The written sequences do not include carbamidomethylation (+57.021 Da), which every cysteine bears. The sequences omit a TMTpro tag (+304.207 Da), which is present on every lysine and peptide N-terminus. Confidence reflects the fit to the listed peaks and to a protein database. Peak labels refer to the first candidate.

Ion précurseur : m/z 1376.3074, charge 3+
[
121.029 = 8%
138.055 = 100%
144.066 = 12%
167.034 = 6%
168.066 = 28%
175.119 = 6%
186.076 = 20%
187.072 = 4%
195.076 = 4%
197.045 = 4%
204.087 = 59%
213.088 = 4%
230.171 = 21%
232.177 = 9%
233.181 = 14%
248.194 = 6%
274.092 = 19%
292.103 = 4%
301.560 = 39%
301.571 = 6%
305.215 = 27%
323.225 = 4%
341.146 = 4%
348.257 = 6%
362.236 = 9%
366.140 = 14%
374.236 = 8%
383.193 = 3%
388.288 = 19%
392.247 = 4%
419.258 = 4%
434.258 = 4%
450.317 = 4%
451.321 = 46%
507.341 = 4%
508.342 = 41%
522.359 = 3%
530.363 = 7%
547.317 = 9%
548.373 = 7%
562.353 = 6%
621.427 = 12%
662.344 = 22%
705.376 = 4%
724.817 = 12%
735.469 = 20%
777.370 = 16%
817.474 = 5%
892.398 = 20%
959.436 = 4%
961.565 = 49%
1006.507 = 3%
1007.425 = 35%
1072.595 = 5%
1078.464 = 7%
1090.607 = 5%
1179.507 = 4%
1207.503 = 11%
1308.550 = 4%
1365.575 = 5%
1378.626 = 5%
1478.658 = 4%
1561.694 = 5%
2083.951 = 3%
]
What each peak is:
  451.32 y1+
  508.34 y2+
  621.43 y3+
  735.47 y4+
  961.57 y6+
  1090.61 y7+
  362.24 b1+
  419.26 b2+
  547.32 b3+
  662.34 b4+
  777.37 b5+
  892.40 b6+
  1007.43 b7+
  1078.46 b8+
  1207.50 b9+
  1308.55 b10+
  1365.58 b11+
  1478.66 b12+
  1072.60 y7-H2O+
  817.47 y9-H2O++
  1561.69 b13-H3PO4+
  1179.51 a9+
  341.15 internal PEN
  305.22 cleaved tag
Candidates, best first:
1) GGQDDDDAETGLT(ph)EGEGEGEEEKEPENLGK (0.99)
Modified residues: phosphorylation on T13 | Formula: C148[13C]21H268N37[15N]6O73P | Calculated monoisotopic mass: 4125.8845 Da | Precursor mass error: +3.8 ppm | Bonds covered: 18 of 29 | Observed mass: 4125.900 Da

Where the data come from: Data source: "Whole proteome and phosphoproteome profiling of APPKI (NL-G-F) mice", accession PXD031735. The sample material stems from Mus musculus. Brains lysed, digested, labeled with 16 TMT tags and pooled; basic pH RP fractionation, 95% phosphopeptide enrichment and 5% whole proteome; nano-LC 2.5 h (proteome) or 4 h (phospho) gradient on Q Exactive HF. Recorded for this sample: material: brain. enzyme=trypsin. MS/MS on Q Exactive HF, fragmentation by HCD.